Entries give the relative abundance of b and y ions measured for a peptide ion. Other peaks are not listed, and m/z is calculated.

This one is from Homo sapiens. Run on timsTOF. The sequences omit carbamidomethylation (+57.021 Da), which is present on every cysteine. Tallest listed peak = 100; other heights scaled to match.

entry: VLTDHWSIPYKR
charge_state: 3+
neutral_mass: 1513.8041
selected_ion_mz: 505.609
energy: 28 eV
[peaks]
282.17;100% y4++,429.23;54% b4,
466.28;60% y3,543.80;64% y8++,
563.33;45% y4,566.29;27% b5,
651.83;68% y10++,676.41;27% y5,
708.38;88% y11++,752.37;31% b6,
763.45;37% y6,839.40;28% b7,
949.53;41% y7,952.49;28% b8,
1086.58;22% y8

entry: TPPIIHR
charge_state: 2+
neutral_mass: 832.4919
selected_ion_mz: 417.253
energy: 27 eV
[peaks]
296.16;6% b3,409.24;5% b4,
425.26;100% y3,522.33;11% b5,
538.35;10% y4,659.39;5% b6,
732.45;5% y6

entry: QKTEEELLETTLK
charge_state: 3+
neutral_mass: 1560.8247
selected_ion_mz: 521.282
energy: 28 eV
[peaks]
308.65;46% b5++,352.71;17% y6++,
361.24;8% y3,409.26;35% y7++,
429.71;37% b7++,462.29;28% y4,
487.25;12% b4,538.30;15% y9++,
591.33;100% y5,616.29;33% b5,
704.42;41% y6,708.37;35% b12++,
745.34;15% b6,817.50;28% y7,
858.42;14% b7,946.55;20% y8,
971.50;19% b8,1075.59;9% y9

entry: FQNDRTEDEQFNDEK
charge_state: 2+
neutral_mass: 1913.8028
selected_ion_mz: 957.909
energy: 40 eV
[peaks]
391.18;100% y3,505.23;77% y4,
652.29;59% y5,1006.42;84% b8,
1639.66;69% b13

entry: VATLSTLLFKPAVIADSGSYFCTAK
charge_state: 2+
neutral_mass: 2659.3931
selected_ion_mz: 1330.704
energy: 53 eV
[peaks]
573.32;100% b6,626.30;39% y5,
686.41;81% b7,799.49;53% b8,
1586.75;49% y15

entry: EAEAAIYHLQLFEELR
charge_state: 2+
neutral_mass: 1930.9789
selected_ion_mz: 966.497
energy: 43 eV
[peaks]
288.20;73% y2,330.13;40% b3,
401.17;50% b4,417.25;39% y3,
472.20;100% b5,546.29;37% y4,
585.29;50% b6,693.36;20% y5,
748.35;24% b7,806.44;64% y6,
885.41;26% b8,934.50;31% y7,
998.49;30% b9,1047.58;35% y8,
1126.55;15% b10,1184.64;35% y9,
1239.64;20% b11,1347.71;51% y10,
1460.79;40% y11,1531.83;36% y12,
1602.86;22% y13

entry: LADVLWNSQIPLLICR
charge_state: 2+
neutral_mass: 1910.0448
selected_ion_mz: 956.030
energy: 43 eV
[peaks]
300.16;7% b3,335.15;15% y2,
399.22;23% b4,448.23;17% y3,
512.31;21% b5,561.32;11% y4,
674.40;6% y5,698.39;14% b6,
771.45;100% y6,812.43;13% b7,
884.54;11% y7,899.46;5% b8,
1012.60;7% y8,1027.52;7% b9,
1099.63;8% y9,1140.60;9% b10,
1213.67;7% y10,1237.66;5% b11,
1350.74;2% b12,1399.75;6% y11,
1512.84;8% y12,1576.91;2% b14